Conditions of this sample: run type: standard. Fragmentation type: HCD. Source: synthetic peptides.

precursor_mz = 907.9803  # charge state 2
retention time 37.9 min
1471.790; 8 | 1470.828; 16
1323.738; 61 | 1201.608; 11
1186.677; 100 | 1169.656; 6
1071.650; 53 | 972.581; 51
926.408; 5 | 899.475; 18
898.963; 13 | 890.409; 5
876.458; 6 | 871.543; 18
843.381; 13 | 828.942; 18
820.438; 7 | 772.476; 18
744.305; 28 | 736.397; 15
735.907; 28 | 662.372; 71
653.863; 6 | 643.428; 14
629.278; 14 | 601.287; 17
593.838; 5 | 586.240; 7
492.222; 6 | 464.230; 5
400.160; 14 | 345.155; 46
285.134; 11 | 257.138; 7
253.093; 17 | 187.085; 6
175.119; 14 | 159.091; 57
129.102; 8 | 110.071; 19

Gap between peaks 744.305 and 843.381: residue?
The gap equals 99.076 and corresponds to valine (V), which has a residue mass of 99.068.

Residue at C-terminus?
That is arginine (R).

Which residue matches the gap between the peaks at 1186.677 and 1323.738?
The spacing comes out at 137.061. That corresponds to histidine (H), residue mass 137.059.

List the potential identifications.
SAWFHDVTVENKLIR
Posterior probability: 0.99

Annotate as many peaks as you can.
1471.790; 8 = unknown | 1470.828; 16 = y12
1323.738; 61 = y11 | 1201.608; 11 = unknown
1186.677; 100 = y10 | 1169.656; 6 = y10-17
1071.650; 53 = y9 | 972.581; 51 = y8
926.408; 5 = b8-18 | 899.475; 18 = precursor-17^2+
898.963; 13 = precursor-18^2+ | 890.409; 5 = unknown
876.458; 6 = unknown | 871.543; 18 = y7
843.381; 13 = b7 | 828.942; 18 = y13^2+
820.438; 7 = y13-17^2+ | 772.476; 18 = y6
744.305; 28 = b6 | 736.397; 15 = unknown
735.907; 28 = y12^2+ | 662.372; 71 = y11^2+
653.863; 6 = y11-17^2+ | 643.428; 14 = y5
629.278; 14 = b5 | 601.287; 17 = a5
593.838; 5 = y10^2+ | 586.240; 7 = internal-WFHD
492.222; 6 = b4 | 464.230; 5 = a4
400.160; 14 = internal-FHD | 345.155; 46 = b3
285.134; 11 = internal-FH | 257.138; 7 = internal-FH-28
253.093; 17 = internal-HD | 187.085; 6 = unknown
175.119; 14 = y1 | 159.091; 57 = imm. W
129.102; 8 = unknown | 110.071; 19 = imm. H

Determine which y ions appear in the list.
y1, y5, y6, y7, y8, y9, y10, y11, y12 and y13.

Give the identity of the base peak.
m/z 1186.677 is y10: the last 10 residues (DVTVENKLIR), charge 1+.

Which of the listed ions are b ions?
b3, b4, b5, b6 and b7.

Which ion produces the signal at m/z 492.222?
The peak at m/z 492.222 is the ion b4, which here means the first 4 residues (SAWF), charge 1+.